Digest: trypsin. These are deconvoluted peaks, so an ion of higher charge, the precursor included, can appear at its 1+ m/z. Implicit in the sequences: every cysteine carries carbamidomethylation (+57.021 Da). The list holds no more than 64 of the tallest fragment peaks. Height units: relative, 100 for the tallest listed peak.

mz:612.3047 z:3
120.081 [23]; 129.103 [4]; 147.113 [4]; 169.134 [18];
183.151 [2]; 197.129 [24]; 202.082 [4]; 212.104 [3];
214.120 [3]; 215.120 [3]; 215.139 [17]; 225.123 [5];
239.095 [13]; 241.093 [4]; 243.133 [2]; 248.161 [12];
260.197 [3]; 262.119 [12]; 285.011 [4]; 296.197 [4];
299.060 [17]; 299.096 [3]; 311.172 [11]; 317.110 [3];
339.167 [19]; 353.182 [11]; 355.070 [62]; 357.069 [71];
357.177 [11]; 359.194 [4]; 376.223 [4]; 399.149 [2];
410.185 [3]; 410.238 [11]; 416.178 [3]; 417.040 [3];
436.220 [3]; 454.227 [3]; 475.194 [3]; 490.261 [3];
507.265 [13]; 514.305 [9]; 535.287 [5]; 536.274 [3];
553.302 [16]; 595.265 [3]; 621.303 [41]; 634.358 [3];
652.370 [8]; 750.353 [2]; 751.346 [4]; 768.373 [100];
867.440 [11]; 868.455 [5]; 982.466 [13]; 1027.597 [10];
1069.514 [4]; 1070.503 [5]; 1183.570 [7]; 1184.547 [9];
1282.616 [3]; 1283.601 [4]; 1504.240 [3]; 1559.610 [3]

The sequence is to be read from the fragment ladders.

Precursor: m/z 612.3047; charge: 3+; neutral mass: 1833.892 Da.

The y series goes from the C-terminus, and its starting value is water plus a proton (19.018):
y1 147.113: +128.095 = K
y2 248.161: +101.048 = T
y3 376.223: +128.062 = Q
y4 507.265: +131.042 = M
y5 621.303: +114.038 = N
y6 768.373: +147.070 = F
y7 867.440: +99.067 = V
y8 982.466: +115.026 = D
y9 1069.514: +87.048 = S
y11 1282.616: +213.102 = a gap that fits N + V (order open)
From the final y ion to the full peptide (MH+): 552.28 = a stretch of undetermined residues

The b-ion series, read from the N-terminus, with a start of 1.007 (one proton):
b2 243.133: +242.126 = a gap that fits E + L/I, or K + N (order open)
b3 357.177: +114.044 = N
b4 454.227: +97.050 = P
b5 553.302: +99.075 = V
b6 652.370: +99.068 = V

Between the cleavages of b 652.370 and y 1069.514, by the precursor mass: 114.02 = N

Result: [242.126]NPVVNSDVFNMQTK, incomplete where a mass is shown.

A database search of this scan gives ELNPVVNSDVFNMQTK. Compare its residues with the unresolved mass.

The gap of 242.126 is EL, calculated 242.127.
Its calculated mass is 1833.893 Da, and the precursor gives 1833.892.

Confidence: confident, 99%
Assigned peaks: [(768.373, "y6"), (621.303, "y5"), (197.129, "int. PV"), (120.081, "imm(F)"), (339.167, "b3-H2O"), (169.134, "int. PV-CO"), (215.139, "a2"), (553.302, "b5"), (982.466, "y8"), (507.265, "y4"), (248.161, "y2"), (262.119, "int. FN"), (867.440, "y7"), (357.177, "b3"), (311.172, "int. NPV"), (410.238, "int. NPVV"), (652.370, "b6"), (535.287, "b5-H2O"), (225.123, "b2-H2O"), (376.223, "y3"), (1069.514, "y9"), (359.194, "y3-NH3"), (147.113, "y1"), (202.082, "int. NS"), (751.346, "y6-NH3"), (296.197, "int. PVV"), (129.103, "y1-H2O"), (214.120, "int. VN"), (317.110, "int. NSD"), (475.194, "int. NMQT"), (1282.616, "y11"), (454.227, "b4"), (436.220, "b4-H2O"), (416.178, "int. VNSD"), (212.104, "int. NP"), (536.274, "b5-NH3"), (634.358, "b6-H2O"), (299.096, "int. NSD-H2O"), (243.133, "b2"), (750.353, "y6-H2O")]